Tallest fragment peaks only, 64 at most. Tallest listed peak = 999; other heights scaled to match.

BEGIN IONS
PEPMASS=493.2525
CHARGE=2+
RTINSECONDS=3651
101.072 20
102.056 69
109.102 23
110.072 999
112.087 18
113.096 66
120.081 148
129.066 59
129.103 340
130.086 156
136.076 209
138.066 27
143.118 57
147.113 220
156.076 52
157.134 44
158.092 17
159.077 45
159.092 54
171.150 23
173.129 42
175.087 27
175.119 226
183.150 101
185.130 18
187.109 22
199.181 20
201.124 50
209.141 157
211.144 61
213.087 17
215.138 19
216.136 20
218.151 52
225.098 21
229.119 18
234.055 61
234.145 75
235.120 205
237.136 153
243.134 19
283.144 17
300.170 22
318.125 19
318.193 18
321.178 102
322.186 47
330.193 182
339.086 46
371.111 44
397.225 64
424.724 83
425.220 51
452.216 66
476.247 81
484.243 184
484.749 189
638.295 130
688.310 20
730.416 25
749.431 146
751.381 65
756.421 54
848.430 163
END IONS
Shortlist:
- HPLWMSSK	0.99
Modified residues: none
Elemental formula: C45H68N12O11S
Calculated mass: 984.4851 Da
Mass error: +5.4 ppm
Intensity explained: 60%
Protein: Glycine amidinotransferase, mitochondrial (GATM, P50440)
Position in protein: 349-356
Species: Homo sapiens
Neutral mass: 984.490 Da
Ions assigned:
  110.072 Imm-H
  129.103 y1-H2O
  147.113 y1
  235.120 b2
  484.749 p-H2O++ M+1
  484.243 p-H2O++
  330.193 b3-H2O
  848.430 y7
  130.086 y1-NH3
  638.295 y5
  321.178 y3
  183.150 internal PL-CO
  424.724 y7++
  234.145 y2
  452.216 y4
  751.381 y6
  397.225 internal PLW
  211.144 internal PL
  159.092 Imm-W
  300.170 internal LW
  216.136 y2-H2O
  318.125 internal WM

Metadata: In terms of species, the sample is from Homo sapiens. The sample: method: Q Exactive, LC-MS/MS. Fragmentation type: HCD.